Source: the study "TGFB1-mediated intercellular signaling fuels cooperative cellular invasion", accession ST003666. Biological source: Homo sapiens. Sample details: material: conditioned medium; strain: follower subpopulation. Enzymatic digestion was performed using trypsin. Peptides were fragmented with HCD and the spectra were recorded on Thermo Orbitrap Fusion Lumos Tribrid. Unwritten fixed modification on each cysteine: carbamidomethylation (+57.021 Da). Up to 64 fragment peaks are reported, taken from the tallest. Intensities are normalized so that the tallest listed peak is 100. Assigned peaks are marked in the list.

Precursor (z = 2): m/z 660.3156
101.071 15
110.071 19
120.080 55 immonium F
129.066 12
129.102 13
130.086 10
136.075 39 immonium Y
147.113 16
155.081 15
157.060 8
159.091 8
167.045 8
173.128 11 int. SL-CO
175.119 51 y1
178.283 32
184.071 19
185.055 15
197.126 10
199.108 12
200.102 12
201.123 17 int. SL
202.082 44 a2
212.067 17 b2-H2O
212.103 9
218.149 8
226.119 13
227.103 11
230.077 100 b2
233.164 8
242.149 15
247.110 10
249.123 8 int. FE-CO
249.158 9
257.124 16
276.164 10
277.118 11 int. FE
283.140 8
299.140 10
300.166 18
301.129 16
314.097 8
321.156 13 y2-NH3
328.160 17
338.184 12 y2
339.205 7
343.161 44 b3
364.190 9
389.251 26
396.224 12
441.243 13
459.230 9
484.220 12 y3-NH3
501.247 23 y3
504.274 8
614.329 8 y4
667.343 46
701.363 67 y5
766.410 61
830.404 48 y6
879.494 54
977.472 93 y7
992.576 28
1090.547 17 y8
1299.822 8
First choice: NDIFESLYYR
Reliability: 0.99
Elemental formula: C61H86N14O19 | Mass error: -2.1 ppm | Matched intensity: 50% | Cleavages seen: 8 of 9 | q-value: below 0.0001 | Protein match: CCN family member 2 (CCN2, P29279) | Protein's organism: Homo sapiens